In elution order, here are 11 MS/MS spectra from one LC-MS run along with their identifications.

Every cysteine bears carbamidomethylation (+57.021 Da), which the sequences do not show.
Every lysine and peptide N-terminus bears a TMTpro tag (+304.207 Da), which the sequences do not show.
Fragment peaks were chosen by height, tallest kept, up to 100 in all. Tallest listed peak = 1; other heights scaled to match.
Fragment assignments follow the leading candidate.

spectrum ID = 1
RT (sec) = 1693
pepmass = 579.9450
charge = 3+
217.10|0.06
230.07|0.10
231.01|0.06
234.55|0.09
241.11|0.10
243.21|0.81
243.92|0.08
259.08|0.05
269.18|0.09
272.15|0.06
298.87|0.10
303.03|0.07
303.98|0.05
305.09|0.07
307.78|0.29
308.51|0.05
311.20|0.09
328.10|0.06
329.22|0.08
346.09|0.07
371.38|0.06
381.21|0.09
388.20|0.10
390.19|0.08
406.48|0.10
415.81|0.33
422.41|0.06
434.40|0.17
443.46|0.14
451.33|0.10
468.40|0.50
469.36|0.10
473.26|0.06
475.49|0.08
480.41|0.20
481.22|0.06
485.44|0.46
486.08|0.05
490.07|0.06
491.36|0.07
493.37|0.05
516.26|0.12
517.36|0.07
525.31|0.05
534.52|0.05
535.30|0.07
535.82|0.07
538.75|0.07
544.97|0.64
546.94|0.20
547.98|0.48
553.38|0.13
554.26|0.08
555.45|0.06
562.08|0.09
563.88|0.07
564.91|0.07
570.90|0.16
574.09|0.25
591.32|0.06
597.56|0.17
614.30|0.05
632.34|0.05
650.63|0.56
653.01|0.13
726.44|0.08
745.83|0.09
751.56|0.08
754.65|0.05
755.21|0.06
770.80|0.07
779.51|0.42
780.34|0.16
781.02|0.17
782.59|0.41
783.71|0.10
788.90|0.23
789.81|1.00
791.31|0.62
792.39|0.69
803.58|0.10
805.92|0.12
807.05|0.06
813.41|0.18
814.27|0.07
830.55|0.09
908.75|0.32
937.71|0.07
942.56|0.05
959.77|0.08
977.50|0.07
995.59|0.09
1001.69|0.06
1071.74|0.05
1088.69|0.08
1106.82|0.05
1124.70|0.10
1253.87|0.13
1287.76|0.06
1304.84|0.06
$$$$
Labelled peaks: y4 485.44; y5²⁺ 307.78; y7 830.55; y7²⁺ 415.81; y8²⁺ 480.41; y9 1088.69; y9²⁺ 544.97; y11²⁺ 653.01; b1 434.40; b3 650.63; b4 779.51; b6 995.59; b7 1124.70; b11²⁺ 782.59; y3-NH3 371.38; y4-NH3 468.40; y6-NH3 726.44; y8-NH3 942.56; a1 406.48; parent-H2O³⁺ 574.09; y4-NH3 isotope 469.36; b4 isotope 780.34
Peptide matches:
- ETDEESEEPGRR (high, 99%)

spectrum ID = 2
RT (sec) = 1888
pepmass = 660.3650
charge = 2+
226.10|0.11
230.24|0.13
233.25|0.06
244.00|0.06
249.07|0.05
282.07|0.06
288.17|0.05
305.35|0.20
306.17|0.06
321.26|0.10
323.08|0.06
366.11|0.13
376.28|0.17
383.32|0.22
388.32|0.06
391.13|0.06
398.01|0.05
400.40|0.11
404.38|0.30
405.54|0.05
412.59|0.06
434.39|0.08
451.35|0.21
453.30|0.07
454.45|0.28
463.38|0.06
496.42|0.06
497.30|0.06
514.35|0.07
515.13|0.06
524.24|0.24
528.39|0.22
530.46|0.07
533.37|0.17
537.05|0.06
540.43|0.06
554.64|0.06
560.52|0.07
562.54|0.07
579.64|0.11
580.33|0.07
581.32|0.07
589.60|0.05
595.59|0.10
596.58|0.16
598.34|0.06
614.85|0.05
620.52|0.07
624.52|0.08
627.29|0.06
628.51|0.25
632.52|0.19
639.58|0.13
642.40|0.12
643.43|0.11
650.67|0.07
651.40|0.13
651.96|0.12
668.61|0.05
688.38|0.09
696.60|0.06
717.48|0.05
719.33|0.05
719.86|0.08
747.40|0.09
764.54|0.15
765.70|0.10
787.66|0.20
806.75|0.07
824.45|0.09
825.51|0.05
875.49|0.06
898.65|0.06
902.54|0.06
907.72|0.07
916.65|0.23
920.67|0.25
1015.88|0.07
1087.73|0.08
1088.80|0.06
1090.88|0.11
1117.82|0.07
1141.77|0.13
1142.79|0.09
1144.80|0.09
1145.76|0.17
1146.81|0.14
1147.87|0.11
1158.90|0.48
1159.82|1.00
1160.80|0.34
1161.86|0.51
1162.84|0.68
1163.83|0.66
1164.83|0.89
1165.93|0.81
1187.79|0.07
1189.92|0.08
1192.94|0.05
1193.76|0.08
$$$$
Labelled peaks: y3 400.40; y4 514.35; y6 688.38; y7 787.66; y8 916.65; b1 404.38; b2 533.37; b3 632.52; b6 920.67; b8 1145.76; y3-NH3 383.32; y4-H2O 496.42; y8-H2O 898.65; b6-H2O 902.54; parent-H2O²⁺ 651.40; b1 isotope 405.54; b8 isotope 1146.81
Peptide matches:
- VEVSSNPQR (fairly high, 90%)

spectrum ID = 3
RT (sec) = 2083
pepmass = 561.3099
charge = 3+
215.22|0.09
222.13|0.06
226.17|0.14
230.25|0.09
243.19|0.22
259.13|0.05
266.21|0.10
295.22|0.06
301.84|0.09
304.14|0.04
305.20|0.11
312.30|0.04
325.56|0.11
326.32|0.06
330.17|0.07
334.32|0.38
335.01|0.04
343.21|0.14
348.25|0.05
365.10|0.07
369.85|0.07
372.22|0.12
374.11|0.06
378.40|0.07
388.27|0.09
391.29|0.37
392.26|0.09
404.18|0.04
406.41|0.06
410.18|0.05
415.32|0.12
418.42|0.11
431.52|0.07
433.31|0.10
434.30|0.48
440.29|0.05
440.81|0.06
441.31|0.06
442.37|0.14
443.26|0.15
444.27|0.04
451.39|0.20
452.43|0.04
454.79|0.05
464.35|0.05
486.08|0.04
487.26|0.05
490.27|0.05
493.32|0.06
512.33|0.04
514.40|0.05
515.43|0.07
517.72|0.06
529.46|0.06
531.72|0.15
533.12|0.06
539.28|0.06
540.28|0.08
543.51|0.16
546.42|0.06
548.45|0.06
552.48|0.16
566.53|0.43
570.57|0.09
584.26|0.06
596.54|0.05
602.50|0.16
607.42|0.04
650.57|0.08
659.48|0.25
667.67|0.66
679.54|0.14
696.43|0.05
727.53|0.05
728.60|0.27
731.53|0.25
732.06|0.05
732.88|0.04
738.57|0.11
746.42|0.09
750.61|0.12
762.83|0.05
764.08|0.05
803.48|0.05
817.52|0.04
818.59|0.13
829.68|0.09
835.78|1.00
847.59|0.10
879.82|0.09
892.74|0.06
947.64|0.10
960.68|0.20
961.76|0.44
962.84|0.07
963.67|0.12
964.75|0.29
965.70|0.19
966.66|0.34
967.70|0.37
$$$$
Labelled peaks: y3 343.21; y4 442.37; y5 570.57; y6 667.67; y6²⁺ 334.32; y7 738.57; y7²⁺ 369.85; y8 835.78; y8²⁺ 418.42; b1 434.30; b3 602.50; b4 659.48; b5 746.42; b6 847.59; y5-H2O 552.48; b5-H2O 728.60; a1 406.41
Peptide matches:
- EPAGSTPAPQVPAR (high, 99%)

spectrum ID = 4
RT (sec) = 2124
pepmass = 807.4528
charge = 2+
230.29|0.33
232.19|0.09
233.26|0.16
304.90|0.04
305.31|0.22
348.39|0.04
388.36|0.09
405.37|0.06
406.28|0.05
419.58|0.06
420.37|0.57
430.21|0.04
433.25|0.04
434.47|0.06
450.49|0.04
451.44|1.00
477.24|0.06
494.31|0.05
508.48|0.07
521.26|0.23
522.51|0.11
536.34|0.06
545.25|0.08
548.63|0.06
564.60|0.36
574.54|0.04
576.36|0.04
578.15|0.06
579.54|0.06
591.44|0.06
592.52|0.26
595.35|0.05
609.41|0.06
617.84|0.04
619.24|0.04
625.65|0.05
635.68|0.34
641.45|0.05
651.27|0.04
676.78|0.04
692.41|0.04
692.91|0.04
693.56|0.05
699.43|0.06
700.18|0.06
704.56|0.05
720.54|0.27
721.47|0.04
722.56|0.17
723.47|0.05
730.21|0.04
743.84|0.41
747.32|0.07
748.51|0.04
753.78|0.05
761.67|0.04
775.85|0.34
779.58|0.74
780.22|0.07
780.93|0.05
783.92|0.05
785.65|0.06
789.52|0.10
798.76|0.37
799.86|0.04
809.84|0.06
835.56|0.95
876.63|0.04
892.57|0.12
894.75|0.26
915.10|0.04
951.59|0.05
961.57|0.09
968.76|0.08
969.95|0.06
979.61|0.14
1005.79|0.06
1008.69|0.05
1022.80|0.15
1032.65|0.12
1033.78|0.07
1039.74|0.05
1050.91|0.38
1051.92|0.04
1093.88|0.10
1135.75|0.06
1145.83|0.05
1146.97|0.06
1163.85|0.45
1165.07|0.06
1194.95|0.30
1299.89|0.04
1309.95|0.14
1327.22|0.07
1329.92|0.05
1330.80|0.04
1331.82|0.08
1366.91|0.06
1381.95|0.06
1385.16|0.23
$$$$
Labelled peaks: y1 451.44; y2 564.60; y3 635.68; y4 722.56; y5 779.58; y6 894.75; y7 1022.80; y8 1093.88; y9 1194.95; b1 420.37; b2 521.26; b3 592.52; b4 720.54; b5 835.56; b6 892.57; b7 979.61; b8 1050.91; b9 1163.85; y1-NH3 434.47; y4-H2O 704.56; y5-H2O 761.67; y6-H2O 876.63; y7-NH3 1005.79; b3-H2O 574.54; b7-H2O 961.57; b8-H2O 1032.65; b9-H2O 1145.83; parent-H2O²⁺ 798.76; b4 isotope 721.47; y4 isotope 723.47; b8 isotope 1051.92
Peptide matches:
- DTAQDGSAIK (high, 99%)

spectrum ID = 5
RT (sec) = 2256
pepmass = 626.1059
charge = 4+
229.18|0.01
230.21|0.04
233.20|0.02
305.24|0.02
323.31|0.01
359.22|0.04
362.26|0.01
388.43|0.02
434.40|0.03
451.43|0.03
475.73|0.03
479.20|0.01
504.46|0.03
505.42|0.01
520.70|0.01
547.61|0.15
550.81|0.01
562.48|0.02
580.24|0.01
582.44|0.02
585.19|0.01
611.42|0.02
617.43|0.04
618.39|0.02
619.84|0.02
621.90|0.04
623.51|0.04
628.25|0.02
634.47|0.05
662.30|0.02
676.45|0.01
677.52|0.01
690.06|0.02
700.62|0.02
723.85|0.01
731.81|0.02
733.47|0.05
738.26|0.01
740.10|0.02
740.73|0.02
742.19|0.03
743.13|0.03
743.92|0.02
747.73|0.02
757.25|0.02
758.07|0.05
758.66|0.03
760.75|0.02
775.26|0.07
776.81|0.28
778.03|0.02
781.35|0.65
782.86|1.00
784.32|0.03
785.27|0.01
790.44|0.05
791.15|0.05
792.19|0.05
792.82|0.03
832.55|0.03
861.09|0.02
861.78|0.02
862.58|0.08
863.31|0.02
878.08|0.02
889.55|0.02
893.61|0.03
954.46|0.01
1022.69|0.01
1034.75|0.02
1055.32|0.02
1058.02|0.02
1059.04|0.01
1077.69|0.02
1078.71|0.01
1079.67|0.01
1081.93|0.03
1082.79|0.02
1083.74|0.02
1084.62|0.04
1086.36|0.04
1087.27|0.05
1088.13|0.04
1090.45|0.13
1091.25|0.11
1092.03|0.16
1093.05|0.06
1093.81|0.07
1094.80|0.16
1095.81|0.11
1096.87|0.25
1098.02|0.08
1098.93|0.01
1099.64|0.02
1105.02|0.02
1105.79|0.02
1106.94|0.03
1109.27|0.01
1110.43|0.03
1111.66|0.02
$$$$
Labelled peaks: y8³⁺ 547.61; y9²⁺ 878.08; b1 434.40; b3 634.47; b5 862.58; b8²⁺ or b12³⁺ 776.81
Peptide matches:
- EAELDEKEKNLDR (fairly high, 90%)

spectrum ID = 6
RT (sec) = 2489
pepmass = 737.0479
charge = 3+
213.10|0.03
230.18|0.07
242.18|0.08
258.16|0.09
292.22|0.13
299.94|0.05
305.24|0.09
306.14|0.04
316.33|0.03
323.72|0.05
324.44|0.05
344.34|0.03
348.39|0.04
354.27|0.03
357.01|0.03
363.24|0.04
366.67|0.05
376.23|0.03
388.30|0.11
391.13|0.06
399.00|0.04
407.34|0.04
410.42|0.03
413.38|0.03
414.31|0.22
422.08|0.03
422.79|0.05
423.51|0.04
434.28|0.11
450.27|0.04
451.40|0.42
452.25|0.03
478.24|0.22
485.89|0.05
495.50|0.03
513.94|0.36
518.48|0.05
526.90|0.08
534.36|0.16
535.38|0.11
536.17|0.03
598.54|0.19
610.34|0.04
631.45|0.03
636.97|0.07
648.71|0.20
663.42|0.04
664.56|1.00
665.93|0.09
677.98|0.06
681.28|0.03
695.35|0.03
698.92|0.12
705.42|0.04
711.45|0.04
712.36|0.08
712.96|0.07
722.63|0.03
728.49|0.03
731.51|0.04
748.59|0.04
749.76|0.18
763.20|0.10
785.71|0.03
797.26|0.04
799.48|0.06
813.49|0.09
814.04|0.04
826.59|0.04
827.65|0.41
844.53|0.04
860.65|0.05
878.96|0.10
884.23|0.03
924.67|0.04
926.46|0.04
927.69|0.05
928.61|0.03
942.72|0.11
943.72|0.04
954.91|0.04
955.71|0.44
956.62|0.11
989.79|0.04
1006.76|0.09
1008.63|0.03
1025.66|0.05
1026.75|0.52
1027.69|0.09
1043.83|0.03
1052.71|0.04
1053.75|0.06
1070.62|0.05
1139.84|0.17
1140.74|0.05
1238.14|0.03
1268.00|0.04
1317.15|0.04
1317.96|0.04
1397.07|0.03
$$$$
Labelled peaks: y1 451.40; y2 598.54; y3 712.36; y4 813.49; y5 942.72; y6 1070.62; b1 434.28; b3 664.56; b4 827.65; b5 955.71; b6 1026.75; b6²⁺ 513.94; b7 1139.84; b9²⁺ 698.92; b10²⁺ 749.76; y5-H2O 924.67; y6-H2O²⁺ 526.90; y1 isotope 452.25; y5 isotope 943.72; b5 isotope 956.62; b6 isotope 1027.69; b7 isotope 1140.74
Peptide matches:
- ETEYQALQETNM(+15.99)K (high, 99%)

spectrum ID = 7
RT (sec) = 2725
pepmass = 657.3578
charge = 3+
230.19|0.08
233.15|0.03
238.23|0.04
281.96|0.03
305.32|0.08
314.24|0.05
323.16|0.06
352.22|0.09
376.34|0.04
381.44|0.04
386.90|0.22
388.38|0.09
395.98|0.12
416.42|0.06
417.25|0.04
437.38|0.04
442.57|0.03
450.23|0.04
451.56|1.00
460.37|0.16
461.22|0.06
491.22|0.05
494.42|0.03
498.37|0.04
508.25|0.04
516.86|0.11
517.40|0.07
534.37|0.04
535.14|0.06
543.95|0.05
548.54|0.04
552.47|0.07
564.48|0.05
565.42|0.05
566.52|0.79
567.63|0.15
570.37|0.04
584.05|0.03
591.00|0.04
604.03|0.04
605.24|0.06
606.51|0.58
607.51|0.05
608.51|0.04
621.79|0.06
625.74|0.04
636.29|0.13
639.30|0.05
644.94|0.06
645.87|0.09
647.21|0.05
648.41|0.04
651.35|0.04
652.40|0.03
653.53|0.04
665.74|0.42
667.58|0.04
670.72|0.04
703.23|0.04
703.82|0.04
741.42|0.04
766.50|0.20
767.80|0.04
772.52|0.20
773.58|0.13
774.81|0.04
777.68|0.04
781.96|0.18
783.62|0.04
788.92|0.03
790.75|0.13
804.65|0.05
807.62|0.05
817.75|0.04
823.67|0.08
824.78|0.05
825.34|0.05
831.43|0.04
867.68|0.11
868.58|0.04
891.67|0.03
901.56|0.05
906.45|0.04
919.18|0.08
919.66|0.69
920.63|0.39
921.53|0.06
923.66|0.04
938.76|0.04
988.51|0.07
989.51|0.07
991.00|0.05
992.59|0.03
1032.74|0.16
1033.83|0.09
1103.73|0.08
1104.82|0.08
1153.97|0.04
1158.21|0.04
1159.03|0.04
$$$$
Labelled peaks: y1 451.56; y2 566.52; y3 665.74; y5 867.68; y6 938.76; y8²⁺ 591.00; b3 606.51; b5²⁺ 395.98; b6 919.66; b6²⁺ 460.37; b7 1032.74; b7²⁺ 516.86; b8 1103.73; y2-H2O 548.54; b5-H2O 772.52; y2 isotope 567.63; b3 isotope 607.51; b5-H2O isotope 773.58; y5 isotope 868.58; b6 isotope 920.63; b7 isotope 1033.83
Peptide matches:
- GEDPSELATTVDK (high, 99%)

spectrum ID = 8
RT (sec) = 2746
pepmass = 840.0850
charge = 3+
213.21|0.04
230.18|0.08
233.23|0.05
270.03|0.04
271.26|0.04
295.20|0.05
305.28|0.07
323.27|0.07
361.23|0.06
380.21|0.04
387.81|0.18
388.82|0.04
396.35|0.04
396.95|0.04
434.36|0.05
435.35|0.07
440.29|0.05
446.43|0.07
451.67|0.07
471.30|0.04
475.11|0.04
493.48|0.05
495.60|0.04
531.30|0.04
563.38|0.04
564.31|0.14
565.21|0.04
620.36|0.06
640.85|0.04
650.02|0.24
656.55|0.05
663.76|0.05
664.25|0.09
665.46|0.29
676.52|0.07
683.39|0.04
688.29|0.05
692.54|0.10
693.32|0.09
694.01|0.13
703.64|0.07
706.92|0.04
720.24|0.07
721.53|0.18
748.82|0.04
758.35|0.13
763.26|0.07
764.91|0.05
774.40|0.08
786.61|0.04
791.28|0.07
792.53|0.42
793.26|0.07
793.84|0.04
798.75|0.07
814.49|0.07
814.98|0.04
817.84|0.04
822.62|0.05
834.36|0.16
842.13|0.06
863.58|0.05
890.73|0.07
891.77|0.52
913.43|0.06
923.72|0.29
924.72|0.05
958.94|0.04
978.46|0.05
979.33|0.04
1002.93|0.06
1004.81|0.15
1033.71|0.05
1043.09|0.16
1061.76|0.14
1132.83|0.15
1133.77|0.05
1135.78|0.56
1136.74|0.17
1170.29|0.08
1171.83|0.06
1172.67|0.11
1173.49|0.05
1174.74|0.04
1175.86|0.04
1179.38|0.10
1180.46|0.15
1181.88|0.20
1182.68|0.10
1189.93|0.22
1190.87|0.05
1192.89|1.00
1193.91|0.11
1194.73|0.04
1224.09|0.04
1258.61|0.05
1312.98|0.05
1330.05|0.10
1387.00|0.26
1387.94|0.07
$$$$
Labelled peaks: y4 564.31; y6 822.62; y7 923.72; y9 1135.78; y10 1192.89; y11 1330.05; y11²⁺ 665.46; y12 1387.00; y12²⁺ 694.01; b1 434.36; b4 721.53; b5 792.53; b6 891.77; b7 1004.81; b8 1061.76; b9 1132.83; b10 1189.93; b11²⁺ 664.25; b12²⁺ 692.54; b14²⁺ 798.75; b20²⁺ 1172.67; b4-H2O 703.64; parent-H2O³⁺ 834.36; y4 isotope 565.21; y7 isotope 924.72; b9 isotope 1133.77; y9 isotope 1136.74; b10 isotope 1190.87; y10 isotope 1193.91; y12 isotope 1387.94
Peptide matches:
- EEGTAVLGAGHGPDTEEEFLR (high, 99%)

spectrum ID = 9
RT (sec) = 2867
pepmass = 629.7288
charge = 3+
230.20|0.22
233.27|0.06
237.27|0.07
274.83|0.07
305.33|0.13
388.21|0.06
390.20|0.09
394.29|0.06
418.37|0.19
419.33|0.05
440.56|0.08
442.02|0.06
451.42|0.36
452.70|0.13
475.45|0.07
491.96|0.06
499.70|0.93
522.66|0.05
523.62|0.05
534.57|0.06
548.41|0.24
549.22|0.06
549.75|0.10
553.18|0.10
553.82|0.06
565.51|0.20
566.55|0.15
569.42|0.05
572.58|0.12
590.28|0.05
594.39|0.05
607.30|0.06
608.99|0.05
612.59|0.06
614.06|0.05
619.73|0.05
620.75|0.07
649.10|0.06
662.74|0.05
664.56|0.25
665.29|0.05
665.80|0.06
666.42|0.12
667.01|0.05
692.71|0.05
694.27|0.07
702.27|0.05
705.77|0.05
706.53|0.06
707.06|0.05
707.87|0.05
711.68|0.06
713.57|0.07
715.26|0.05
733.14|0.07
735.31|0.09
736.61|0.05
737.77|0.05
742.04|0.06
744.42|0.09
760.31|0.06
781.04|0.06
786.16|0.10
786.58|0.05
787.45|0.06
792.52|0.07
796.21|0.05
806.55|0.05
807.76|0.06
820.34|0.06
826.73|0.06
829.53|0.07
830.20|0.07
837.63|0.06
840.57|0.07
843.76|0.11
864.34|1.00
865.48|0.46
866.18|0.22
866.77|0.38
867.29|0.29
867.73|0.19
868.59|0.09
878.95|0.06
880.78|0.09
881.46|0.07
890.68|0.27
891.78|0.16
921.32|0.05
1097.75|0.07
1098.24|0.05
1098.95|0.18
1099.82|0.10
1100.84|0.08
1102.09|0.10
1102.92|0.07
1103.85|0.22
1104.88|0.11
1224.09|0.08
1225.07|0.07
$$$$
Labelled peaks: y1 451.42; y2 548.41; y6²⁺ 499.70; b1 418.37; b2 565.51; b3 664.56; b5 890.68; b7²⁺ 572.58; b1 isotope 419.33; y2 isotope 549.22; b5 isotope 891.78
Peptide matches:
- LFVPEPRPVPK (high, 99%)

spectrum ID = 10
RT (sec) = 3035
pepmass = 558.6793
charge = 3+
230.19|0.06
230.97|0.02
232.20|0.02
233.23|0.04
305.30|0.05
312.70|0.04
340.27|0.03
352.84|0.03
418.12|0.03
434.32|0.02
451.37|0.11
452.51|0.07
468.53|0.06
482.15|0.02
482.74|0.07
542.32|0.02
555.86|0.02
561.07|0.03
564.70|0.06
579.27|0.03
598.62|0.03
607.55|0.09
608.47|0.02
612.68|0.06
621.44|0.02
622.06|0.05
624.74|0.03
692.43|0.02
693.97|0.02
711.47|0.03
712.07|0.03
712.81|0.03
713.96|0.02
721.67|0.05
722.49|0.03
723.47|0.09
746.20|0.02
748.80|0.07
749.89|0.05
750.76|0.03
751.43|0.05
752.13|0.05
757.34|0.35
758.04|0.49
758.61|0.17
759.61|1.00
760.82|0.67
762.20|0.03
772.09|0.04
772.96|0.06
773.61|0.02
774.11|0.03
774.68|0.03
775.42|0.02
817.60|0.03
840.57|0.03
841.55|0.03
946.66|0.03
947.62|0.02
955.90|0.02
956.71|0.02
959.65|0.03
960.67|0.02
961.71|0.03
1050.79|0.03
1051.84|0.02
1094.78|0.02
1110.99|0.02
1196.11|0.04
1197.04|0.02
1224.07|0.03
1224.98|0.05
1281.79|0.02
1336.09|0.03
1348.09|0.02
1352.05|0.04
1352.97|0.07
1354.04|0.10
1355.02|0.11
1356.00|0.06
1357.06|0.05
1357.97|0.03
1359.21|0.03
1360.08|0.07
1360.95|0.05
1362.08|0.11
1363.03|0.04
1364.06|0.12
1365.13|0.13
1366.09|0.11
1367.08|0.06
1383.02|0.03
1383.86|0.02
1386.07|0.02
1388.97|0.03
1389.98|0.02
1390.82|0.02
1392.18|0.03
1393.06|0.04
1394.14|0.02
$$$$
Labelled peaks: y1 451.37; y2 564.70; y4 840.57; y6 1050.79; b3 721.67; b2-NH3 607.55; b2-NH3 isotope 608.47; b3 isotope 722.49; y6 isotope 1051.84
Peptide matches:
- YRPLEFLK (fairly high, 90%)

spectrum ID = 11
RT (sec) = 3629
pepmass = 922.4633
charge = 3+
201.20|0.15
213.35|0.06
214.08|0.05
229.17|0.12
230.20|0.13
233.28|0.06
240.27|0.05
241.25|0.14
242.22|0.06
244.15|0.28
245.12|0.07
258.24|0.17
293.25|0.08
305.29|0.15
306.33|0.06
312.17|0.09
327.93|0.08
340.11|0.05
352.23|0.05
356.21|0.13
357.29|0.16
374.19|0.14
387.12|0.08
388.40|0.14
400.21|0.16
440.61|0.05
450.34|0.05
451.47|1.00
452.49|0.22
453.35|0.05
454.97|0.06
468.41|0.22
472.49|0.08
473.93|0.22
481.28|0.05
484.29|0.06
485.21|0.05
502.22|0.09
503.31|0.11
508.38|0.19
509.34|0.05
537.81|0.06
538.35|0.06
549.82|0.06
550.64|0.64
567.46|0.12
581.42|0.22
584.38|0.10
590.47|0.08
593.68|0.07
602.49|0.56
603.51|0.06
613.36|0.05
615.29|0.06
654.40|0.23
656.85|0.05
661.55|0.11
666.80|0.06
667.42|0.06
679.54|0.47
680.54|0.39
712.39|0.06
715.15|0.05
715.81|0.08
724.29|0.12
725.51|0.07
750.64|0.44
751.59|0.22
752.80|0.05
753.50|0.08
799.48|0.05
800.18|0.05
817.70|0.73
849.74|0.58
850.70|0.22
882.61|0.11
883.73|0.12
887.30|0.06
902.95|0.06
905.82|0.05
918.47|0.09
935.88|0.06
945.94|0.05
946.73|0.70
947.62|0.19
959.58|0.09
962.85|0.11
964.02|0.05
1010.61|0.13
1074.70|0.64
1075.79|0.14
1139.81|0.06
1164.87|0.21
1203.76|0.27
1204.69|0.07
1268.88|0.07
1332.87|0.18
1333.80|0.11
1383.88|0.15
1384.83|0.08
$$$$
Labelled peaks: y1 451.47; y2 550.64; y3 679.54; y4 750.64; y5 849.74; y6 962.85; b2 567.46; b3 654.40; b4 817.70; b5 946.73; b6 1074.70; b7 1203.76; b8 1332.87; y3-H2O 661.55; b4-H2O 799.48; y4 isotope 751.59; y5 isotope 850.70; b5 isotope 947.62; y6 isotope 964.02; b6 isotope 1075.79; b7 isotope 1204.69; b8 isotope 1333.80
Peptide matches:
- M(+15.99)DSYEQEEDIDQIVAEVK (high, 99%)

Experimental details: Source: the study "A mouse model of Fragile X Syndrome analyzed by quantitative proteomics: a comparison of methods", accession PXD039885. Material from Mus musculus was analysed. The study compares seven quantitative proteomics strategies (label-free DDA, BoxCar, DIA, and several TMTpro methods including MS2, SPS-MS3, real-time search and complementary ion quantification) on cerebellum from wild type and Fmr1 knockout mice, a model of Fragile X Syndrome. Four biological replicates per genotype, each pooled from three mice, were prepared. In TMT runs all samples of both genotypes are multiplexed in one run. Sample details: material: cerebellum; tmt mix: wild type and Fmr1 knockout. Enzyme: trypsin. Acquisition: HCD on Orbitrap Eclipse. Low-resolution MS/MS; allow 0.5 m/z on fragment masses.